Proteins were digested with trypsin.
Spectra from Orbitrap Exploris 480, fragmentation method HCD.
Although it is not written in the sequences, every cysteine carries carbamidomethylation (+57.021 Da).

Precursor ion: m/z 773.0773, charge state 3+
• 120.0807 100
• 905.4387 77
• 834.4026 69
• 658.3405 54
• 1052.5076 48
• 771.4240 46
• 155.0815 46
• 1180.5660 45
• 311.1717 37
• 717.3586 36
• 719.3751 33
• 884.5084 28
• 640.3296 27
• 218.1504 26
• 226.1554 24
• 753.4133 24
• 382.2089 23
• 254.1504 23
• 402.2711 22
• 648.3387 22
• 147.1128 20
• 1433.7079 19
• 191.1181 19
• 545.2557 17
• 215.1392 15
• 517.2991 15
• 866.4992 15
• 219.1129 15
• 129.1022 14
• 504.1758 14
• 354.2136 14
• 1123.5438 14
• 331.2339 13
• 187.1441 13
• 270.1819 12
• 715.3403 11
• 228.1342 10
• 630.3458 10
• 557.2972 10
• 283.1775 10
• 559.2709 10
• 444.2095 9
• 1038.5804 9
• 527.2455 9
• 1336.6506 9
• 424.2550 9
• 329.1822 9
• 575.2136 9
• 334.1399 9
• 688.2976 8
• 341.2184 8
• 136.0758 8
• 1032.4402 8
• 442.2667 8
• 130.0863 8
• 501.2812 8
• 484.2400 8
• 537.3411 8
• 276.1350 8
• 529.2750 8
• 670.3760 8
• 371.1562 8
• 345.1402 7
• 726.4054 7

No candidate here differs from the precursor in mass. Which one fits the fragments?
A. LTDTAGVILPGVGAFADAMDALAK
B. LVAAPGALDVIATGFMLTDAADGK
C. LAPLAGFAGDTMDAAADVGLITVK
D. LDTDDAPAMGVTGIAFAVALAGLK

Answer: A
Match counts for b and y ions: 21 for A, 1 for B, 1 for C and 2 for D.

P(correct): 0.99
Annotated peaks: immonium F 120.0807 | y_1-H2O 129.1022 | y_1-NH3 130.0863 | y_1 147.1128 | internal PG 155.0815 | a_2 187.1441 | internal AF-CO 191.1181 | b_2 215.1392 | y_2 218.1504 | internal AF 219.1129 | internal AGV 228.1342 | internal PGV 254.1504 | internal GVI 270.1819 | internal GAF 276.1350 | internal PGVG 311.1717 | internal TAGV 329.1822 | y_3 331.2339 | internal FAD 334.1399 | internal AGVI 341.2184 | internal DTAG 345.1402 | internal PGVGA 382.2089 | y_4 402.2711 | b_5-H2O 484.2400 | y_5 517.2991 | internal PGVGAF 529.2750 | b_6 559.2709 | a_7 630.3458 | y_6 648.3387 | b_7 658.3405 | y_15^2 717.3586 | y_7 719.3751 | b_8-H2O 753.4133 | b_8 771.4240 | y_8 834.4026 | b_9-H2O 866.4992 | b_9 884.5084 | y_9 905.4387 | b_11 1038.5804 | y_10 1052.5076 | y_11 1123.5438 | y_12 1180.5660 | y_14 1336.6506 | y_15 1433.7079